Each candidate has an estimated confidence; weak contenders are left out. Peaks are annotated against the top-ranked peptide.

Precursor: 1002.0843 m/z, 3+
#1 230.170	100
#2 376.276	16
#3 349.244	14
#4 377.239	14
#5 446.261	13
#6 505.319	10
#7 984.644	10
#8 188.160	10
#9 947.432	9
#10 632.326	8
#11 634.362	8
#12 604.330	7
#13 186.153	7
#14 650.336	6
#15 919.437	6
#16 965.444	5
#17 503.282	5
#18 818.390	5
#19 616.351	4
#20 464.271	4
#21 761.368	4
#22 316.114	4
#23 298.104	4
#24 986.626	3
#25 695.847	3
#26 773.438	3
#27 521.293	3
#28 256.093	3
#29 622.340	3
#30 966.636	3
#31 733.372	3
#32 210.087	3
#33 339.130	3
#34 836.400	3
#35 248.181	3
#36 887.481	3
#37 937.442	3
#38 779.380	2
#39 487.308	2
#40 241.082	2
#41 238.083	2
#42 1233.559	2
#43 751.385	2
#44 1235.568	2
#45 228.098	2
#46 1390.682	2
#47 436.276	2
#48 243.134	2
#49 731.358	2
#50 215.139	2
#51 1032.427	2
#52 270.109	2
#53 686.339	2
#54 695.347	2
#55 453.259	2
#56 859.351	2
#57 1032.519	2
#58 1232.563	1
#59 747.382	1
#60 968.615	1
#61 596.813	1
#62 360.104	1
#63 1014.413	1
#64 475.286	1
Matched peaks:
whole tag	230.170
GEE-H2O internal	298.104
GEE internal	316.114
a1	349.244
EDD internal	360.104
y1	376.276
b1	377.239
a2	436.276
b2-H2O	446.261
b2	464.271
y2-H2O	487.308
b3-H2O	503.282
y2	505.319
b3	521.293
y3-H2O	616.351
a4	622.340
b4-H2O	632.326
y3	634.362
b4	650.336
a5	751.385
b5-H2O	761.368
y4-NH3	773.438
b5	779.380
b6-H2O	818.390
b6	836.400
y5-NH3	887.481
a7	937.442
b7-H2O	947.432
b7	965.444
Proposed peptides:
1. (tmt)-FSGEEGEIEDDES(ph)GT(ph)ENREEK(tmt), probability 0.95
Modifications: a TMT 6/10/11-plex tag on the N-terminus, phosphorylation on S13, phosphorylation on T15 and a TMT 6/10/11-plex tag on K21
Calculated monoisotopic mass: 3003.2313 Da
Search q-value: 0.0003
Protein: Thyroid hormone receptor-associated protein 3 (THRAP3, Q9Y2W1)
Protein's organism: Homo sapiens
Precursor neutral mass: 3003.231 Da
Order not fixed by the main ion series: I8-R18

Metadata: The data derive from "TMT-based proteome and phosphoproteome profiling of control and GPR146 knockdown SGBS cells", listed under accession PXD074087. The sample was taken from Homo sapiens. Conditions of this sample: strain: SGBS; material: preadipocyte cells; extract: TiO2-enriched phosphopeptides; multiplexed conditions: control and GPR146 knockdown, 3 replicates each. The protein sample was treated with trypsin for digestion. Acquired on Orbitrap Fusion Lumos with HCD.